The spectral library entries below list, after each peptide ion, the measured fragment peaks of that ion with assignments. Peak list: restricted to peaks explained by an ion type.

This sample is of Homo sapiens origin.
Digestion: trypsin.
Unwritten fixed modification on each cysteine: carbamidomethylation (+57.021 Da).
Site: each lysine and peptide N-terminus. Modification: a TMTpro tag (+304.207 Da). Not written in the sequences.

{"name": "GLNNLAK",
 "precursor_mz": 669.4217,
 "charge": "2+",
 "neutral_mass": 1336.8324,
 "peak_mz": [305.214,342.176,362.235,447.324,451.319,475.319,522.357,561.367,589.362,635.441,660.911,675.411,703.406,749.484,788.495,816.490,846.501,863.527,887.527,976.611],
 "i": [264,63,451,180,597,251,564,73,372,230,60,190,999,179,343,590,52,159,380,59],
 "assignment": ["cleaved tag","LNN internal","b1","a2","y1","b2","y2","a3","b3","y3","parent-NH3^2","a4","b4","y4","a5","b5","y5-NH3","y5","b6","y6"]}
Confidence: 99%

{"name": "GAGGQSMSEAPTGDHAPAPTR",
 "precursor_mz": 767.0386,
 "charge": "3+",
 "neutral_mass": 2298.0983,
 "peak_mz": [175.118,356.192,362.235,371.155,373.218,433.272,490.294,508.214,541.308,547.315,579.251,612.345,647.378,675.373,734.411,744.395,749.404,762.405,893.445,921.452,980.477,981.480,1022.499,1023.502,1101.540,1102.539,1109.519,1110.522,1119.551,1120.554,1180.555,1190.588,1191.591,1406.662],
 "i": [99,171,107,101,125,255,309,87,654,368,171,307,140,635,92,361,834,637,135,148,103,108,162,186,93,126,154,173,768,999,117,189,277,111],
 "assignment": ["y1","y3-NH3","b1","PTGD internal","y3","b2","b3","PTGDH internal","y5","b4","PTGDHA internal","y6","a5","b5","a6","b6-H2O","y7","b6","b7","y9","b8","b8+i","y10","y10+i","y11-H2O","y11-H2O+i","b9","b9+i","y11","y11+i","b10","y12","y12+i","y14"]}
Confidence: 99%

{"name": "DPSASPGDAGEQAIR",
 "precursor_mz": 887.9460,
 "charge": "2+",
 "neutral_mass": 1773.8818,
 "peak_mz": [175.118,270.108,305.214,341.145,386.166,420.241,487.298,527.209,604.325,673.362,675.362,744.398,762.394,859.426,916.449,996.474,1013.499,1031.495,1100.531,1171.567,1258.601,1337.641,1338.640,1355.652,1356.654],
 "i": [94,37,33,22,19,306,82,33,27,23,39,490,72,23,21,39,133,22,62,31,28,88,112,977,999],
 "assignment": ["y1","PGD internal","cleaved tag","PGDA internal","AGEQ internal","b1","y4","PGDAGE internal","b3","y6","b4","y7","b5","y8","y9","y10-NH3","y10","b8","y11","y12","y13","y14-H2O","y14-H2O+i","y14","y14+i"]}
Confidence: 99%

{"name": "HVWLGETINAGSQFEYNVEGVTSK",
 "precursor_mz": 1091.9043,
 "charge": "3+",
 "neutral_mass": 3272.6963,
 "peak_mz": [159.091,305.214,364.214,414.277,420.755,442.273,451.319,513.346,538.352,541.341,555.307,564.313,611.848,639.399,713.392,727.421,795.488,840.504,897.525,924.532,1026.568,1109.601,1127.613,1128.618,1137.643,1240.701,1354.738],
 "i": [137,213,367,235,160,516,428,129,385,999,543,130,156,728,186,518,340,486,137,338,423,332,165,189,152,172,166],
 "assignment": ["immonium W","cleaved tag","b3^2","a1","b4^2","b1","y1","a2","y2","b2","b7-H2O^2","b7^2","b8-H2O^2","y3","b10^2","b3","y5","b4","b5","y6","b6","b7-H2O","b7","b7+i","y8","b8","b9"]}
Confidence: 99%

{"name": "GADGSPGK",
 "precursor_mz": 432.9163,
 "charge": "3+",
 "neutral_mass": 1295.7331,
 "peak_mz": [155.081,303.200,305.213,334.240,362.235,405.277,451.319,508.340,548.299,577.327,605.320,605.393,664.358,674.342,692.352],
 "i": [30,64,173,98,724,280,227,999,371,26,278,136,140,45,49],
 "assignment": ["PG internal","y3^2","cleaved tag","a1","b1","a2","y1","y2","b3","a4","b4","y3","a5","b5-H2O","b5"]}
Confidence: 98%

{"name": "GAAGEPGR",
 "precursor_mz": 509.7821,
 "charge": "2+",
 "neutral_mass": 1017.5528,
 "peak_mz": [158.092,175.118,305.213,312.165,329.192,362.234,433.272,504.310,561.330,662.377,690.373],
 "i": [208,507,172,541,999,103,177,84,162,169,303],
 "assignment": ["y1-NH3","y1","cleaved tag","y3-NH3","y3","b1","b2","b3","b4","a5","b5"]}
Confidence: 98%